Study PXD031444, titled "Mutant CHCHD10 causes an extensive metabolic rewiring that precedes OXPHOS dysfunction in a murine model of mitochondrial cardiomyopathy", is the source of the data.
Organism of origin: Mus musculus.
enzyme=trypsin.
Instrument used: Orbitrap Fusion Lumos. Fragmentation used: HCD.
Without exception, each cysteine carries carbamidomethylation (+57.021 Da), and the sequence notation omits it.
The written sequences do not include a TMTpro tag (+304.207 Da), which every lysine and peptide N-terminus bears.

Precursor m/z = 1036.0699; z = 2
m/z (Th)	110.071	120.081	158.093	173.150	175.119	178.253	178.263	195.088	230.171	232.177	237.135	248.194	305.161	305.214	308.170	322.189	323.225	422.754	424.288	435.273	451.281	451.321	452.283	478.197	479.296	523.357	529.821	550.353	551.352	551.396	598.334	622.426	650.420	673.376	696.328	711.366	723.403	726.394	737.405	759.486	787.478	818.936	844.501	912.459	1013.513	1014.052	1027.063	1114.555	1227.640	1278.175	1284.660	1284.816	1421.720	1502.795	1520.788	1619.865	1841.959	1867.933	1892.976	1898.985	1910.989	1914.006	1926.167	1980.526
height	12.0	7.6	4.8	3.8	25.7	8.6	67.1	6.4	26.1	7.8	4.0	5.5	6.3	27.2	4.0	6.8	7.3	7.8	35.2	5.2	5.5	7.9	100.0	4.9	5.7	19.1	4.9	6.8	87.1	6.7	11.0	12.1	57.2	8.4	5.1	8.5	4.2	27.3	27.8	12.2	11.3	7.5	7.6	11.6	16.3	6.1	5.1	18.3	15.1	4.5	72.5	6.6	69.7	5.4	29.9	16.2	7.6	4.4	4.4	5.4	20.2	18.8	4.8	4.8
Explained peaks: [(110.071, "immonium H"), (120.081, "immonium F"), (158.093, "y1-NH3"), (175.119, "y1"), (195.088, "int. HG"), (237.135, "int. VH"), (305.161, "y2-NH3"), (305.214, "cleaved tag"), (308.170, "int. HGL"), (322.189, "y2"), (424.288, "a1"), (435.273, "y3"), (452.283, "b1"), (478.197, "int. GEQY"), (523.357, "a2"), (529.821, "b7²⁺"), (551.352, "b2"), (598.334, "y4"), (622.426, "a3"), (650.420, "b3"), (673.376, "b10²⁺"), (711.366, "y12²⁺"), (726.394, "y5"), (737.405, "b11²⁺"), (759.486, "a4"), (787.478, "b4"), (818.936, "b12²⁺"), (844.501, "b5"), (912.459, "y7"), (1013.513, "y8"), (1027.063, "p-H2O²⁺"), (1114.555, "y9"), (1227.640, "y10"), (1284.660, "y11"), (1421.720, "y12"), (1520.788, "y13"), (1619.865, "y14")]
First choice: FVVHGLTTGEQYIFR
Probability correct: 0.99
Precursor mass error: +1.4 ppm | Bonds covered: 13 of 14 | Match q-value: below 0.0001 | Organism: Mus musculus